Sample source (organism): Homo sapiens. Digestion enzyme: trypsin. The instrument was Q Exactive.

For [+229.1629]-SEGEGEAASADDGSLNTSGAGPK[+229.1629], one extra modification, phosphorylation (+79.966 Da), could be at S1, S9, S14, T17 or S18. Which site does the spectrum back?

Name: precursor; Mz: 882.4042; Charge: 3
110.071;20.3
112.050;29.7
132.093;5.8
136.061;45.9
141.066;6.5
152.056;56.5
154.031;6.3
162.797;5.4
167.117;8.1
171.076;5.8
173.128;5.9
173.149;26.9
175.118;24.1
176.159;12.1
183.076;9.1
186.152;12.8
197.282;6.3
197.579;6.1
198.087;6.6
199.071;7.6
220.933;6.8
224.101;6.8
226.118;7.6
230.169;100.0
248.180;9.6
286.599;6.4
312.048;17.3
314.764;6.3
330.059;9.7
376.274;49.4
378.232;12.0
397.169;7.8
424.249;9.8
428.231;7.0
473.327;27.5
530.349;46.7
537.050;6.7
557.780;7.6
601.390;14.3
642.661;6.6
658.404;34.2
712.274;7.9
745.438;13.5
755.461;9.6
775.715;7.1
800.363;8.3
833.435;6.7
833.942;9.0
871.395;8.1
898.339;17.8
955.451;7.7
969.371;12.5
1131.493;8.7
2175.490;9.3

Answer: S1 ([+229.1629]-S[+79.9663]EGEGEAASADDGSLNTSGAGPK[+229.1629]). On the basis of b4+ at 712.274, b6+ at 898.339 and b7+ at 969.371, the site that fits is S1, not S9. For b4+ at 712.274, b6+ at 898.339 and b7+ at 969.371, S1 gives a match and placement on S14 gives none. A fit to b4+ at 712.274, b6+ at 898.339 and b7+ at 969.371 is obtained with S1 and not with T17.

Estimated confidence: near certain
Assigned peaks: 230.169 -> tag ion; 376.274 -> y1+; 530.349 -> y3+; 658.404 -> y5+; 473.327 -> y2+; 898.339 -> b6+; 601.390 -> y4+; 745.438 -> y6+; 969.371 -> b7+; 800.363 -> b6-H3PO4+; 871.395 -> b7-H3PO4+; 712.274 -> b4+; 397.169 -> b1+; 226.118 -> AGP internal; 428.231 -> b2-H3PO4+